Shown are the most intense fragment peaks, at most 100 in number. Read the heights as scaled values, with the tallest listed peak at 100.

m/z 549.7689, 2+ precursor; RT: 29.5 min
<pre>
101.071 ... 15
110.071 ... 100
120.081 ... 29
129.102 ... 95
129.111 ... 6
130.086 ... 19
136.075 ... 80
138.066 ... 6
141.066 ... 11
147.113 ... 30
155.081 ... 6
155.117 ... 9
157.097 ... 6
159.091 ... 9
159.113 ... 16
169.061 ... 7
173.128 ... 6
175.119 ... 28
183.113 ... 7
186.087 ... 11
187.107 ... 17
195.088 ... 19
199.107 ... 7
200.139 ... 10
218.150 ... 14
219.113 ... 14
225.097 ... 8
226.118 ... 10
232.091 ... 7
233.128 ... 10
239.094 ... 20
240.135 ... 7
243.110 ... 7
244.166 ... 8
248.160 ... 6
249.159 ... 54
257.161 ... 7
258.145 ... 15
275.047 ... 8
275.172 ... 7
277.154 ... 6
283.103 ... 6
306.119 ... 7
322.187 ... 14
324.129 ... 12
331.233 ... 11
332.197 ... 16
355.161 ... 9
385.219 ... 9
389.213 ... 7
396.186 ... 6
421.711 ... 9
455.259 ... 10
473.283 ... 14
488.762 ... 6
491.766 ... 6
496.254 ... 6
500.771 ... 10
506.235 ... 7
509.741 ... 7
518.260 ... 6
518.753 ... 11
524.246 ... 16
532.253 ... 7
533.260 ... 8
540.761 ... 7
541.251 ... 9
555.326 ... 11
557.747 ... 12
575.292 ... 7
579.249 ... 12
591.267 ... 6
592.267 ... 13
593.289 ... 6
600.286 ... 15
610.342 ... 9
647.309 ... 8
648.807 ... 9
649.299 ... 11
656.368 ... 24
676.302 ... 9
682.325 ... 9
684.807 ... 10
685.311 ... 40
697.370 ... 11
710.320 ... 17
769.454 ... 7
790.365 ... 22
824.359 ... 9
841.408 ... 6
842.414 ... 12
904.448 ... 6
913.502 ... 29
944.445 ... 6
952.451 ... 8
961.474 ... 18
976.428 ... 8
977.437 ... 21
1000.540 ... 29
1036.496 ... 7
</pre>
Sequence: HGESLWNQK 0.99
PTMs: none
Molecular formula: C48H71N15O15
Error: -2.0 ppm
Matched intensity: 32%
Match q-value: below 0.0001
Protein match: phosphoglycerate mutase (2,3-diphosphoglycerate-dependent) (AXG93_4170s1030, A0A176VMV5)
Position in protein: 100-108
Protein's organism: Marchantia polymorpha
Order taken from the database: S4-L5
Ion assignments: y1 at 147.11, y2 at 275.17, y3 at 389.21, y4 at 575.29, y7 at 904.45, y8 at 961.47, b2 at 195.09, b3 at 324.13, b5 at 524.25, b6 at 710.32, b7 at 824.36, y1-H2O at 129.10, y1-NH3 at 130.09, y2-H2O at 257.16, y2-NH3 at 258.15, y8-NH3 at 944.45, b3-H2O at 306.12, b5-H2O at 506.24, a5 at 496.25, a6 at 682.33, precursor-H2O^2+ at 540.76, precursor-NH3^2+ at 541.25, imm. Q at 101.07, imm. H at 110.07, imm. W at 159.09
Another precursor seems to contribute: YIPGTHGEPTGGSSER (3+), giving y1 at 175.12, b2 at 277.15, y6 at 592.27, y8 at 790.37, b9 at 952.45, y10 at 976.43

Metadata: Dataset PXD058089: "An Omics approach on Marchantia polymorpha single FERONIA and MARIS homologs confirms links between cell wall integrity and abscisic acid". Sample origin: Marchantia polymorpha. Sample details: run type: fraction series; material: thallus with rhizoids; pooled conditions: Tak-1, Tak-2, Mpfer-1, Mpmri-1; extract: strong cation exchange fractionation; fraction: SCX fraction 8. Protease for the digest: trypsin. Instrument used: Q Exactive Plus. Fragmentation used: HCD.